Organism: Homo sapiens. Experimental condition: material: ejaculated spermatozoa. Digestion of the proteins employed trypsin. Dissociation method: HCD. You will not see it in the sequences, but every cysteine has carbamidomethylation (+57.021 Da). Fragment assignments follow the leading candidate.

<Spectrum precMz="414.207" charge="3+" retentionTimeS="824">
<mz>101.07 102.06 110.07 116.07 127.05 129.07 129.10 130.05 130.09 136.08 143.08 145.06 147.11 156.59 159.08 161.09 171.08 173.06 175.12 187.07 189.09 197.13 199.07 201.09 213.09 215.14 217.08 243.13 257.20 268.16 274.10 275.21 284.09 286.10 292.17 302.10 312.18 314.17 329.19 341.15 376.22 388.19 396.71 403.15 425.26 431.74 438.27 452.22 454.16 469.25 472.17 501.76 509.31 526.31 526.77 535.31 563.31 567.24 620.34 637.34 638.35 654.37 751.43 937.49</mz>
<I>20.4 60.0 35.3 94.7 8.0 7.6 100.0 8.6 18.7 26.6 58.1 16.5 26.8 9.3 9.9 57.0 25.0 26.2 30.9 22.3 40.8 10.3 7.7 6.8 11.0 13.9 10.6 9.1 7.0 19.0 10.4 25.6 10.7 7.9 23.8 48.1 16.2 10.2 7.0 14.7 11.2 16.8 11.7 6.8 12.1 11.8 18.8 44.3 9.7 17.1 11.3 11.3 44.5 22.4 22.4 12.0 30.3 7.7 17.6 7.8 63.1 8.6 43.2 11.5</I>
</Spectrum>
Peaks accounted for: 147.11 (y1 +K), 275.21 (y2 +K), 438.27 (y3 +Y), 509.31 (y4 +A), 638.35 (y5 +E), 751.43 (y6 +I), 376.22 (y6++), 469.25 (y8++ +GE), 526.77 (y9++ +D), 189.09 (b2 +ST), 129.10 (y1-H2O), 130.09 (y1-NH3), 257.20 (y2-H2O), 620.34 (y5-H2O), 431.74 (y7-H2O++), 171.08 (b2-H2O), 286.10 (b3-H2O), 472.17 (b5-H2O), 161.09 (a2), 274.10 (internal TDG), 284.09 (internal DGE-H2O), 302.10 (internal DGE), 314.17 (internal IEA), 403.15 (internal TDGE), 102.06 (imm E), 136.08 (imm Y)
Top hit: STDGEIEAYKK
Probability correct: 99%
Modified residues: none
Protein match: Coiled-coil domain-containing protein 40 (CCDC40, Q4G0X9)
Precursor neutral mass: 1239.599 Da